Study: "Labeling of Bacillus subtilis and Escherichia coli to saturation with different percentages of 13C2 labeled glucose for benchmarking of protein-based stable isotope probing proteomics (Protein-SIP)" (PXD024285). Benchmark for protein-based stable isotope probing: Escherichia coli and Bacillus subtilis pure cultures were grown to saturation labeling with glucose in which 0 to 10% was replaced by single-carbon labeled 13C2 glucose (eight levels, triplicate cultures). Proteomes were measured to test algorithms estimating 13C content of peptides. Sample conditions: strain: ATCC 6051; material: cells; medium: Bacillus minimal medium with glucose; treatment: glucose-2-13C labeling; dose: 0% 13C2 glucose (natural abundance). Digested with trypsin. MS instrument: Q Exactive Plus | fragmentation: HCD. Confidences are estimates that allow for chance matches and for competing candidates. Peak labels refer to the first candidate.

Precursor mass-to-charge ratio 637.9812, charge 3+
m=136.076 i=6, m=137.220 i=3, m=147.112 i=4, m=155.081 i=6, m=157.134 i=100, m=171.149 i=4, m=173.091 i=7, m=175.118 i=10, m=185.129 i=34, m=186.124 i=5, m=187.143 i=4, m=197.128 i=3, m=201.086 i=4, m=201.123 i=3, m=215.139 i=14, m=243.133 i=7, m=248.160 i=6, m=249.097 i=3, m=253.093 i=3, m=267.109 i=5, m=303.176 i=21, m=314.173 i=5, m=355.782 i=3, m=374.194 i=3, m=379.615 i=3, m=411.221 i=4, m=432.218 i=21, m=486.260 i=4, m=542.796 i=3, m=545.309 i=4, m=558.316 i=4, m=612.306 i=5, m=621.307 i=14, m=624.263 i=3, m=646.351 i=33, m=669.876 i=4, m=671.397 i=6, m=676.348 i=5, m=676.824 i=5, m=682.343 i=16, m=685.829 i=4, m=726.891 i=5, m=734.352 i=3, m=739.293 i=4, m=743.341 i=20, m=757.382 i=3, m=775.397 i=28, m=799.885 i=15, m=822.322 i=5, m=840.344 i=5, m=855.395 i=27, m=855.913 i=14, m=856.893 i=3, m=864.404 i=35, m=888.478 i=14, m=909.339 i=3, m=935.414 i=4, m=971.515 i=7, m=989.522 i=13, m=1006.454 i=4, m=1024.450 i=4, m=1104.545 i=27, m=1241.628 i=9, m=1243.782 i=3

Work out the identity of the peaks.
157.134 a2
175.118 y1
185.129 b2
187.143 internal TL-CO
197.128 internal TL-H2O
215.139 internal TL
243.133 internal IE
249.097 internal EH-H2O
253.093 internal HD
267.109 internal EH
303.176 y2
314.173 b3
432.218 y3
486.260 y8-H2O^2+
545.309 y4
612.306 y10-H2O^2+
621.307 y10^2+
646.351 y5
676.824 y11-H2O^2+
685.829 y11^2+
743.341 y12^2+
757.382 y6-H2O
775.397 y6
799.885 y13^2+
855.395 y14-H2O^2+
864.404 y14^2+
888.478 y7
971.515 y8-H2O
989.522 y8
1006.454 b9-H2O
1024.450 b9
1104.545 y9

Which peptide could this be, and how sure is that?
- AIEIDEHDTLETIEQR (confidence 99%)